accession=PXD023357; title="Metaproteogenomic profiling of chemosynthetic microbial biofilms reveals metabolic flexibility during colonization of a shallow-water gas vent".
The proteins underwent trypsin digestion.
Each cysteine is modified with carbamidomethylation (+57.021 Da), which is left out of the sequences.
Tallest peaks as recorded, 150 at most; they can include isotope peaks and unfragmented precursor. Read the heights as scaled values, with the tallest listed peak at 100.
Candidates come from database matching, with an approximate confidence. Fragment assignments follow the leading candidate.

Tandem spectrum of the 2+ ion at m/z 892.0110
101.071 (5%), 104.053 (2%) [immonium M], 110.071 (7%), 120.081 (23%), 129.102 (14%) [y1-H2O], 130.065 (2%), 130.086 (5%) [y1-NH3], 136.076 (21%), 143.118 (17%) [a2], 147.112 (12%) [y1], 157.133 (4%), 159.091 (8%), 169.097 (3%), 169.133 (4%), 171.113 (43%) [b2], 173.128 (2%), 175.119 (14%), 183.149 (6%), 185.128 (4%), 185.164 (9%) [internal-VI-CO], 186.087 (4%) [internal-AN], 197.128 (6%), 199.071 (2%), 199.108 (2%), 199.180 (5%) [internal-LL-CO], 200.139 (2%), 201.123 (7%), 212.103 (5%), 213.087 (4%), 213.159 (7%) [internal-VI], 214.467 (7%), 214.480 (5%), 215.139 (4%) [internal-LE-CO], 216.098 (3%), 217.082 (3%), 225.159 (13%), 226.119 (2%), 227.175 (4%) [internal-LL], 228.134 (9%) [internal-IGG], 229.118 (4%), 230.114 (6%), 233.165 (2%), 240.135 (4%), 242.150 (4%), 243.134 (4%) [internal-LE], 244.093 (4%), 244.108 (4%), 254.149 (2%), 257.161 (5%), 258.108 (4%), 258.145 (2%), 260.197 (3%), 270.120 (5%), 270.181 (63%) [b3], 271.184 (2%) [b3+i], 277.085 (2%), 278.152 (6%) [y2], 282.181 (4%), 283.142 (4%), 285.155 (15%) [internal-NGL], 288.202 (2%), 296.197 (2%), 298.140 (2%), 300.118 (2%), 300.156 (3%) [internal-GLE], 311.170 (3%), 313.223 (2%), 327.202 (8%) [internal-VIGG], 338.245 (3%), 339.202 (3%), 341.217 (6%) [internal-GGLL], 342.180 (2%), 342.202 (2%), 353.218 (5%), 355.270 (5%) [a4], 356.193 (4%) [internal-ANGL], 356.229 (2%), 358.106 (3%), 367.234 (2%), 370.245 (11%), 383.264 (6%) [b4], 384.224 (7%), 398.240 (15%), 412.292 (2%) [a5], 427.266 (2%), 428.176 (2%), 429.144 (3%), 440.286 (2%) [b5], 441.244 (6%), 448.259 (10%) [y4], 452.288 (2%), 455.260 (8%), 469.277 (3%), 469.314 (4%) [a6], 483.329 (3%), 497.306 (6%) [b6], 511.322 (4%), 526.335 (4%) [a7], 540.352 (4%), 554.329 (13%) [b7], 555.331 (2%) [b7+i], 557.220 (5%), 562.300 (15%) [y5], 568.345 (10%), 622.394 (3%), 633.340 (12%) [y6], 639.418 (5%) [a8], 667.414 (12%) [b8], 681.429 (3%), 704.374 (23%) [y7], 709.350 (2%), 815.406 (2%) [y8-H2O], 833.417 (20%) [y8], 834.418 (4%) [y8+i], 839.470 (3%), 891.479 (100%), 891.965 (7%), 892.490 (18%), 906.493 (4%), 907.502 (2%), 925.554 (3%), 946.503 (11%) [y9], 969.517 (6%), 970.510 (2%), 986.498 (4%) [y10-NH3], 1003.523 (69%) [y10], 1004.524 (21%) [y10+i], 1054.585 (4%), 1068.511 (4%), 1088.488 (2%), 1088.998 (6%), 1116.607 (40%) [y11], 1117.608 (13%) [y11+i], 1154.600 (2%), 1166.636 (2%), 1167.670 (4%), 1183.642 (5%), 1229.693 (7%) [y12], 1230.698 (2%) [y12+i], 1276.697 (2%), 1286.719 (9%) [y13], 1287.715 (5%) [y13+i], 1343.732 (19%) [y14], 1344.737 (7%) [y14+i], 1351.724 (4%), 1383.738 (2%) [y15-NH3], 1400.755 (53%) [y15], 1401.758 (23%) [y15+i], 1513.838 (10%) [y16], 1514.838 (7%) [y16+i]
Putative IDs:
* AVVIGGGLLGLEAANGLMK | very strong
Modifications: none; Precursor mass error: +0.1 ppm; Explained intensity: 57%; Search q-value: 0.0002; Measured neutral mass: 1782.007 Da; Stretches of unproven order: A1-V2, G16-L17